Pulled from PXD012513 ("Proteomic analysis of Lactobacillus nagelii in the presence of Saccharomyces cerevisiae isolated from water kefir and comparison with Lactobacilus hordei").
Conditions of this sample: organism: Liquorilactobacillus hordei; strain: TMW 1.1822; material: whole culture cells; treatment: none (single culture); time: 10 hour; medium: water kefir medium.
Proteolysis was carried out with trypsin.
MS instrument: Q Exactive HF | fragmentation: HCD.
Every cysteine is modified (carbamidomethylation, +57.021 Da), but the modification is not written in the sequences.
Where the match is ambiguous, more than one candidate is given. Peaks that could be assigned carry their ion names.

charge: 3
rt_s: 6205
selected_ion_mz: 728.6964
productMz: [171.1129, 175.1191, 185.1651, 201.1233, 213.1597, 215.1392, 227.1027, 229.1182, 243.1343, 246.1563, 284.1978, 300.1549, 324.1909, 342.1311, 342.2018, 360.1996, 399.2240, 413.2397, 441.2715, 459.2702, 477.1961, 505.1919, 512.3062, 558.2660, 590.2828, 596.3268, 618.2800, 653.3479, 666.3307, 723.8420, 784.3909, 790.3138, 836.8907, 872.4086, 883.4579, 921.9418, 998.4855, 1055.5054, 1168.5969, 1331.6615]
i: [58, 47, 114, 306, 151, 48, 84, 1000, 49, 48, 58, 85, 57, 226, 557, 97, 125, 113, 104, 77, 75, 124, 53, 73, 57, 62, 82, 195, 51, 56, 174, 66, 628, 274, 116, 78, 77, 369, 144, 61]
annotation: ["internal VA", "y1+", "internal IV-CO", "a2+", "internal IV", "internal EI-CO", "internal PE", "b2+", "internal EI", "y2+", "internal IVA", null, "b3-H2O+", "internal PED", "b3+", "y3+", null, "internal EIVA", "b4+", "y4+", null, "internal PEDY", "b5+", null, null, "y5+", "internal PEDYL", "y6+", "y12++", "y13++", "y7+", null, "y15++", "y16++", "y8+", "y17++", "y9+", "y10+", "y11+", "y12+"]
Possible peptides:
#1 VEIVAPEDYLGDVMGHVNAR (secure, 99%)
Theoretical neutral mass: 2183.0681 Da
Precursor mass error: -0.3 ppm
Intensity explained: 92%
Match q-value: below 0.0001
From protein: Elongation factor G (fusA, A0A3Q8C8L0)
Organism: Liquorilactobacillus hordei
Precursor neutral mass: 2183.067 Da
Order taken from the database: V1-E2, P6-E7